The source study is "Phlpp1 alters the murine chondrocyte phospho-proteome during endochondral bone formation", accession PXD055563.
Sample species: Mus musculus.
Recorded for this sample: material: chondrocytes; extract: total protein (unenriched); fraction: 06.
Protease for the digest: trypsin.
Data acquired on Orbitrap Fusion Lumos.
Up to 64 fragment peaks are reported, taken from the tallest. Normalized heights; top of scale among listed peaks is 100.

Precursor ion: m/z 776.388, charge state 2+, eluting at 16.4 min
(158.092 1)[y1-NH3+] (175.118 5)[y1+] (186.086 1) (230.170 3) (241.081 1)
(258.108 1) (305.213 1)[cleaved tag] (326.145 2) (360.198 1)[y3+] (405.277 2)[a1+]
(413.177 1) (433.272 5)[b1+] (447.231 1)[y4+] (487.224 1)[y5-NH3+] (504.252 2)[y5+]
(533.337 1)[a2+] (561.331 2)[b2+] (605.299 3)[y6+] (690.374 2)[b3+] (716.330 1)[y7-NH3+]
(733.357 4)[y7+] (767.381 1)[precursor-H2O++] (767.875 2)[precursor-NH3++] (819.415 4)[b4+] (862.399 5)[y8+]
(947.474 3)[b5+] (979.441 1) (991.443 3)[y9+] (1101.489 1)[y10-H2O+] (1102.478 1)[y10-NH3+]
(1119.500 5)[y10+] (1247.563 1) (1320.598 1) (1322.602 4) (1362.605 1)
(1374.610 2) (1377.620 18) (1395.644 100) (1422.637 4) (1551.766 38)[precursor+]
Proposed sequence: (+304.21)-QQEEQTGSGQR (near certain, 99%)
Elemental formula: C55[13C]7H103N19[15N]2O25
Calculated mass: 1550.7610 Da
Bond coverage: 9 of 10
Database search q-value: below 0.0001
Neutral mass: 1550.761 Da
Residues the ladder does not order: G9-Q10